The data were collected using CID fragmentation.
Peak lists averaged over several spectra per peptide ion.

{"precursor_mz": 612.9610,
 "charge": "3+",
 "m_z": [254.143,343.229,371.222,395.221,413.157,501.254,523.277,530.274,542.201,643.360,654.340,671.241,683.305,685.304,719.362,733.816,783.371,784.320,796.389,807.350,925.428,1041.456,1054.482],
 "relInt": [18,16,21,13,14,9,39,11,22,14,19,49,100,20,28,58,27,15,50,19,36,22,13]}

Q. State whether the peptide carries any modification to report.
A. Yes - carbamidomethylation on C12.

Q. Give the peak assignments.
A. 254.143 = b3-H2O | 343.229 = a4 | 371.222 = b4 | 395.221 = y3 | 413.157 = internal PADE | 523.277 = y5 | 542.201 = internal PADEE | 654.340 = b7 | 671.241 = internal PADEEE | 683.305 = y6 | 733.816 = y13++ | 783.371 = b8 | 796.389 = y7 | 925.428 = y8 | 1041.456 = b10 | 1054.482 = y9

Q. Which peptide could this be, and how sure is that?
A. VTAVPADEEEIC(cam)GATFK
Confidence: secure

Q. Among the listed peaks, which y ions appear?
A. y3, y5, y6, y7, y8, y9 and y13.

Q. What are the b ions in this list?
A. b4, b7, b8 and b10.

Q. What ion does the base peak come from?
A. m/z 683.305 is assigned as y6, that is, the last 6 residues (CGATFK), charge 1+.